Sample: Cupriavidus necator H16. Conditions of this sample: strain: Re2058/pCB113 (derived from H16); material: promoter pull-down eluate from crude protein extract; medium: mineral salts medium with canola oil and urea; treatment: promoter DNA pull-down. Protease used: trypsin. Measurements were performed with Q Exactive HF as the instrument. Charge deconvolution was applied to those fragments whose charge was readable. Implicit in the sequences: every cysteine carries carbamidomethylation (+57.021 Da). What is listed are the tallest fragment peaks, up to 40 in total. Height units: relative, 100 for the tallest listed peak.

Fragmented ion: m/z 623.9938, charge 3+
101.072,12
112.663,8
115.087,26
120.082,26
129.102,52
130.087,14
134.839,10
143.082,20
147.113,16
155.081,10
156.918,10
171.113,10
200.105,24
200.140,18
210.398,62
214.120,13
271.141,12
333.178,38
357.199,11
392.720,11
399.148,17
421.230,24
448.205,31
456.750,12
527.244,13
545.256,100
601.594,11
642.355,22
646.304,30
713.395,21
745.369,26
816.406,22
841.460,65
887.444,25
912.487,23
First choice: KAAAGTAAAAGAAAAVTPN[+0.9840]GEK [secure]
Mods: deamidation on N19; Formula: C78H132N24O29; Calculated mass: 1868.9592 Da; Intensity explained: 82%; Bond coverage: 14 of 21; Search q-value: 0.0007; Protein match: Hypothetical membrane associated protein (H16_A2637, Q0K8F2); Location: 40-61; Species: Cupriavidus necator; Measured neutral mass: 1868.960 Da; Stretches of unproven order: K1-A2, A3-A8, G20-E21
What each peak is: 545.26 (y5+), 841.46 (b11+), 129.10 (y1-H2O+), 333.18 (y3+), 448.21 (y4+), 646.30 (y6+), 745.37 (y7+), 115.09 (int. AA-CO), 887.44 (y9+), 421.23 (b11++), 200.11 (int. AAG), 912.49 (b12+), 642.36 (b8+), 816.41 (y8+), 713.40 (b9+), 143.08 (int. AA), 200.14 (b2+), 399.15 (int. PN[+0.9840]GE), 147.11 (y1+), 130.09 (y1-NH3+), 527.24 (y5-H2O+), 214.12 (int. AAA), 271.14 (int. AAAG), 456.75 (b12++), 357.20 (b9++), 392.72 (b10++), 171.11 (int. AV)